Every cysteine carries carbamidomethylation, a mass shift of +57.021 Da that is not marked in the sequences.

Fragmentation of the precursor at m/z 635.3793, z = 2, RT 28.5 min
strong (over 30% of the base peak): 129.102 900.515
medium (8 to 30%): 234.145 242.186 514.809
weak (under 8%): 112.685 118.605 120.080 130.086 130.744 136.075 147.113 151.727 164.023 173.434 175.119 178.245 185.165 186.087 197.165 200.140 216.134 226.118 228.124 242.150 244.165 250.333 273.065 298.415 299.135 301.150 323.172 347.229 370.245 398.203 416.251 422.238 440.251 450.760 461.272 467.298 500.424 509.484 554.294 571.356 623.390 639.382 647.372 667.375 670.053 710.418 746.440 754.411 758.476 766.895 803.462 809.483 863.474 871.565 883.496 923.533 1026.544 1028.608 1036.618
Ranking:
1) AGLKPGVSVNLSK [almost certain, 99%]
Modified residues: none
Formula: C56H100N16O17
Precursor mass error: -0.9 ppm
Backbone bonds with an ion: 11 of 12
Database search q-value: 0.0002
Residues the ladder does not order: A1-G2
Peak identities: 129.10 y1-H2O, 130.09 y1-NH3, 147.11 y1, 216.13 y2-H2O, 234.15 y2, 242.15 b3, 242.19 int. LK, 301.15 int. SVN, 347.23 y3, 370.25 b4, 440.25 int. PGVSV, 450.76 y9^2, 461.27 y4, 467.30 b5, 514.81 y10^2, 554.29 int. PGVSVN, 571.36 y11^2, 623.39 b7, 647.37 y6, 710.42 b8, 746.44 y7, 803.46 y8, 809.48 b9, 883.50 y9-NH3, 900.52 y9, 923.53 b10, 1028.61 y10, 1036.62 b11

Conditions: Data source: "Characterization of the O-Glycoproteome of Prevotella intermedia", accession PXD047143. The biological material was derived from Prevotella intermedia ATCC 25611 = DSM 20706. The sample: strain: ATCC 25611. Enzyme: trypsin. Instrument: Orbitrap Fusion Lumos.